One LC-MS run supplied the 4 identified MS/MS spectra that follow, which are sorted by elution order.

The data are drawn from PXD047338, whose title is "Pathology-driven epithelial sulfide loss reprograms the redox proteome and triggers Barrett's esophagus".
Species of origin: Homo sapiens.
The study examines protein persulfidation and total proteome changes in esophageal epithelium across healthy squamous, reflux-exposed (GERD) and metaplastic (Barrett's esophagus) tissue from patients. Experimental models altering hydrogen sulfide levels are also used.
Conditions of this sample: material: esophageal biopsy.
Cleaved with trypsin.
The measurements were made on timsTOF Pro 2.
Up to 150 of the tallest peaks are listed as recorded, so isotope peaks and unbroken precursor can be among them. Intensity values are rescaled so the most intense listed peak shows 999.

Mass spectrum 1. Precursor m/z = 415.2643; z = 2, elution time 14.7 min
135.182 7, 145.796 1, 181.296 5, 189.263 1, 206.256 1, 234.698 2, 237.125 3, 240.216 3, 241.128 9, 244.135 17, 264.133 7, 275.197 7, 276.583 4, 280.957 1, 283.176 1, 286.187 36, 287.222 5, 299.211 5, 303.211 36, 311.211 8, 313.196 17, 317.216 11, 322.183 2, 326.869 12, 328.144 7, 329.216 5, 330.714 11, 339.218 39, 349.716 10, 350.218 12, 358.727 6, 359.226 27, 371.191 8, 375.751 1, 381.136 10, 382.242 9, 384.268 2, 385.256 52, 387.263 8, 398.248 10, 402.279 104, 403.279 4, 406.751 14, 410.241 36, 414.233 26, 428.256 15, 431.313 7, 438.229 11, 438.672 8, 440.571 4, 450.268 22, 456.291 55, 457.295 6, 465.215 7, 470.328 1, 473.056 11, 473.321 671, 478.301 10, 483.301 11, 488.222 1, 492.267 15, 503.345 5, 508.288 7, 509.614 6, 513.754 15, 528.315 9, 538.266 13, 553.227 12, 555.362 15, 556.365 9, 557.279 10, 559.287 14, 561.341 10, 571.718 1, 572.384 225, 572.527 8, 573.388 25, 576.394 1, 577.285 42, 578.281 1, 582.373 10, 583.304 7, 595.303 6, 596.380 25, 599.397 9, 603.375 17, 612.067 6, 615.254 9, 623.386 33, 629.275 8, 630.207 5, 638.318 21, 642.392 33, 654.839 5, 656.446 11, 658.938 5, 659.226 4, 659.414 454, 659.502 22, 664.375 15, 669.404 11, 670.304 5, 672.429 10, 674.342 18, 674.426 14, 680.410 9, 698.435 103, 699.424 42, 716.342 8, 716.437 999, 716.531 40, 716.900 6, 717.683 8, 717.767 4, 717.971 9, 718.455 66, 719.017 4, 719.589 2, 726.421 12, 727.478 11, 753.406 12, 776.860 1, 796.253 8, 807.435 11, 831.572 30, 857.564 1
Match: LGSVAVKR, probability 99%
Molecular formula: C36H68N12O10; Precursor mass error: -4.9 ppm
Peak identities: 303.211 [y2], 402.279 [y3], 473.321 [y4], 572.384 [y5], 659.414 [y6], 716.437 [y7], 358.727 [y7++], 286.187 [y2-NH3], 384.268 [y3-H2O], 385.256 [y3-NH3], 456.291 [y4-NH3], 555.362 [y5-NH3], 642.392 [y6-NH3], 698.435 [y7-H2O], 349.716 [y7-H2O++], 410.241 [b5-H2O], 406.751 [prec-NH3++], 403.279 [y3 isotope], 457.295 [y4-NH3 isotope], 556.365 [y5-NH3 isotope], 573.388 [y5 isotope]

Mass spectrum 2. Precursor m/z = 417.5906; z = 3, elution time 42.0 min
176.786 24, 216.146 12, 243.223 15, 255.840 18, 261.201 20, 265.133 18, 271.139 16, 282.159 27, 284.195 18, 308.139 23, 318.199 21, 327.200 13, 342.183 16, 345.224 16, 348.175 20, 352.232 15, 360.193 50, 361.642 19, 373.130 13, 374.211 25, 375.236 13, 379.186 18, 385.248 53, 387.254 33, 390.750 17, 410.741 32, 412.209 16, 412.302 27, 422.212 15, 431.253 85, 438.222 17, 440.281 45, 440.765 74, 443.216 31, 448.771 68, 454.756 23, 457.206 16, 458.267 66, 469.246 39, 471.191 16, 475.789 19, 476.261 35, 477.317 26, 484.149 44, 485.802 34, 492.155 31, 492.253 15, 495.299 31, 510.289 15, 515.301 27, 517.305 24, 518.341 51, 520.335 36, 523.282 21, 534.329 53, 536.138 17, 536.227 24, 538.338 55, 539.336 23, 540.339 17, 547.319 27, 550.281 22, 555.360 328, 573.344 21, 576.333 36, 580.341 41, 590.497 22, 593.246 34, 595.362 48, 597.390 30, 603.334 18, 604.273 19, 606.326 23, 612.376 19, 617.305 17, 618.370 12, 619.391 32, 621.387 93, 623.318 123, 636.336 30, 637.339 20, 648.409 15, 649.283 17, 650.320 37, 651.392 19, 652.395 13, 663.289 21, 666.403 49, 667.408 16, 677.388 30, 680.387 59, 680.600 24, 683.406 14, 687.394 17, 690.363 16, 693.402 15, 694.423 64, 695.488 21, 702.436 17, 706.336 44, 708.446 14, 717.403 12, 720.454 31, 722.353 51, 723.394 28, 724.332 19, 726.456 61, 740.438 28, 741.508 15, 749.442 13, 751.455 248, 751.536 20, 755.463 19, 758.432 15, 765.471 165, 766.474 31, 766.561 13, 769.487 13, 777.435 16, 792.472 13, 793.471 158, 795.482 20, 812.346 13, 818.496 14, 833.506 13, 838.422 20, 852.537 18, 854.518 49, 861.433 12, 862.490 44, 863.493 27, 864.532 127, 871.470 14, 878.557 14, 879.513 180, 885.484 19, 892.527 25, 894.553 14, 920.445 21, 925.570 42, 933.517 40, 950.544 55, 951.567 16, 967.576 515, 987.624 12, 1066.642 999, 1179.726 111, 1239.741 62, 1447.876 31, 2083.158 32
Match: ALVAQGRPALVR, probability 95%
Molecular formula: C55H99N19O14; Precursor mass error: -9.5 ppm
Peak identities: 555.360 [y5], 448.771 [y8++], 967.576 [y9], 1066.642 [y10], 1179.726 [y11], 284.195 [b3], 793.471 [b8], 538.338 [y5-NH3], 751.455 [y7-NH3], 879.513 [y8-NH3], 950.544 [y9-NH3], 523.282 [b6-NH3], 765.471 [a8], 766.474 [a8 isotope]

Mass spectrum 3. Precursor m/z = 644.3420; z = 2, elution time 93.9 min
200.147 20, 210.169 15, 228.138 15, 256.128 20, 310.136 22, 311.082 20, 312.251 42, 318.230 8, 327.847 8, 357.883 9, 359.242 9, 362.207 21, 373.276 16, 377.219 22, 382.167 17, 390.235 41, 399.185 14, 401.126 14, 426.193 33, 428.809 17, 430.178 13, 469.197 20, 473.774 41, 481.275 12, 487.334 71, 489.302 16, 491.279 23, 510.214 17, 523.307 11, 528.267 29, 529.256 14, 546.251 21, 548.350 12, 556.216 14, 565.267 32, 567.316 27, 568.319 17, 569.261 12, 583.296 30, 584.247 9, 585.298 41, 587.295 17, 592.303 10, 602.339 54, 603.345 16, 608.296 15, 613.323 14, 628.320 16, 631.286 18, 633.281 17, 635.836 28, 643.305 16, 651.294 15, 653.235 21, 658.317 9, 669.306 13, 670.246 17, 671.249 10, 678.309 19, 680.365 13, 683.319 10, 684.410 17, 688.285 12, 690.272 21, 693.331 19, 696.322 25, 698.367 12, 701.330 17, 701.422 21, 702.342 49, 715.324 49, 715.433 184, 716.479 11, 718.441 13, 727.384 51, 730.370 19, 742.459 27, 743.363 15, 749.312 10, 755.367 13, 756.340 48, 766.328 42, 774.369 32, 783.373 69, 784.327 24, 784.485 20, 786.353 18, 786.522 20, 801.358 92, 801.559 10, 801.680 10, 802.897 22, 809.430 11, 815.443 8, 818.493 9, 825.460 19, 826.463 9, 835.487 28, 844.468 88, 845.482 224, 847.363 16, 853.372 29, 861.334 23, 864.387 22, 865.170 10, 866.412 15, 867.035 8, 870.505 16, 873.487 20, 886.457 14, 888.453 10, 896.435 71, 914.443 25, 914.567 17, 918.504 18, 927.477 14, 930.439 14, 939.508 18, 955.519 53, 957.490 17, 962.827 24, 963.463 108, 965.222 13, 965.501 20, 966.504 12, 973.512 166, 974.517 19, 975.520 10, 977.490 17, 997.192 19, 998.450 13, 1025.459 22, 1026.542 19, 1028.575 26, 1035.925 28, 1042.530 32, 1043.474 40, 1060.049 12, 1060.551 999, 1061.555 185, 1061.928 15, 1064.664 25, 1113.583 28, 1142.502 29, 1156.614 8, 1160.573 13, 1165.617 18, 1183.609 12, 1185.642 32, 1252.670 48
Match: NISEELDNLIK, probability 99%
Molecular formula: C55H94N14O21; Precursor mass error: -1.8 ppm
Peak identities: 373.276 [y3], 602.339 [y5], 715.433 [y6], 844.468 [y7], 973.512 [y8], 1060.551 [y9], 228.138 [b2], 801.358 [b7], 955.519 [y8-H2O], 1042.530 [y9-H2O], 1156.614 [y10-NH3], 426.193 [b4-H2O], 556.216 [b5-NH3], 669.306 [b6-NH3], 784.327 [b7-NH3], 635.836 [prec-NH3++], 603.345 [y5 isotope], 974.517 [y8 isotope], 975.520 [y8 2nd isotope], 1061.555 [y9 isotope]

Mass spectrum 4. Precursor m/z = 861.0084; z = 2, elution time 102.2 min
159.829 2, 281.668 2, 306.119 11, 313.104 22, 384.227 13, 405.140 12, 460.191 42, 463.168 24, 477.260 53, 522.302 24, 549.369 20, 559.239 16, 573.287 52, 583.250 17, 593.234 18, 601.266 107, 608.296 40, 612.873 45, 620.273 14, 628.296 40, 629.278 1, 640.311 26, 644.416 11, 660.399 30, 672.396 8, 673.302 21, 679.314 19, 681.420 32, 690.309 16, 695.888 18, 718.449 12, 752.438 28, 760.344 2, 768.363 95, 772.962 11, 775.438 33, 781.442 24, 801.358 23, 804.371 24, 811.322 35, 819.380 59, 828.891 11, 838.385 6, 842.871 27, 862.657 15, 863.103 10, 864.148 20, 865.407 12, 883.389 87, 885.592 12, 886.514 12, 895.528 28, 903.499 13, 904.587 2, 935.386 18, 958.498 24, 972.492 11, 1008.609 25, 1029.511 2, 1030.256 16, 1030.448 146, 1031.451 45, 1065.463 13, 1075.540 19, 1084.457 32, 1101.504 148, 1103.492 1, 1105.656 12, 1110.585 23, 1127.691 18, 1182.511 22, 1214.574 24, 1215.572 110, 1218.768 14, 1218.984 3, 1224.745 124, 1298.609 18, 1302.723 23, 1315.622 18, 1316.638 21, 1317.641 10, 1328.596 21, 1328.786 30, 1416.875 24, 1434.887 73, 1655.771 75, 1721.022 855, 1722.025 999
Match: SAQPLPLKIEELALAK, probability 90%
Molecular formula: C79H137N19O23; Precursor mass error: -6.5 ppm
Peak identities: 886.514 [y8], 1127.691 [y10], 1224.745 [y11], 612.873 [y11++], 1434.887 [y13], 695.888 [b13++], 752.438 [b14++], 660.399 [y12-H2O++], 1416.875 [y13-H2O], 772.962 [y14-H2O++], 1302.723 [b12-NH3]